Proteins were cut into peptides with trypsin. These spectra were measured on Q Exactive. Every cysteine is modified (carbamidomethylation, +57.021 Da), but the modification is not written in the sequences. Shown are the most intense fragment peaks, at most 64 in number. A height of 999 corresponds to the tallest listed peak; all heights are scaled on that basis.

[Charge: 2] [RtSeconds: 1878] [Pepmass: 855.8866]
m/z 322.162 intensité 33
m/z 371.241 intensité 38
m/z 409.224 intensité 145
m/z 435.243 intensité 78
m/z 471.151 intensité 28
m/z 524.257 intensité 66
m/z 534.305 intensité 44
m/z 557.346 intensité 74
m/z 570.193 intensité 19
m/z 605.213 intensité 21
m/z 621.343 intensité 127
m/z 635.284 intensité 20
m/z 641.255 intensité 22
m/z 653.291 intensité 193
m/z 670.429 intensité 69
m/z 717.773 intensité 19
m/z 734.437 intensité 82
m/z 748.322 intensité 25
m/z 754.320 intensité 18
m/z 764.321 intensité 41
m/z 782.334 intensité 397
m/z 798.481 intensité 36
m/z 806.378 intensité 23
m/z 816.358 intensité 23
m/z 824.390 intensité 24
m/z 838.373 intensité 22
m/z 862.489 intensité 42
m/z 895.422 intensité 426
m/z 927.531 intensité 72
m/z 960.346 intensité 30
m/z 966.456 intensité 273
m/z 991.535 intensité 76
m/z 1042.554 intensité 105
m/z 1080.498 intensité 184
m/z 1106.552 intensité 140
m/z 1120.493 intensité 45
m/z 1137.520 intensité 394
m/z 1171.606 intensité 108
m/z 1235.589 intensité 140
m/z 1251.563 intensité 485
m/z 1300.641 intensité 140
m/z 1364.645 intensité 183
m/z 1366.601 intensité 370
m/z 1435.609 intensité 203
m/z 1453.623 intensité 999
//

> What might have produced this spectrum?
SAVSDNGNALEEDSFR
How sure: near certain, 99%
Alternatives: none

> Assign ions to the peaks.
1453.623 -> y13 | 1251.563 -> y11 | 895.422 -> y7 | 782.334 -> y6 | 1137.520 -> y10 | 1366.601 -> y12 | 966.456 -> y8 | 1435.609 -> y13-H2O | 653.291 -> y5 | 1080.498 -> y9 | 409.224 -> y3 | 1120.493 -> y10-NH3 | 764.321 -> y6-H2O | 816.358 -> b9 | 635.284 -> y5-H2O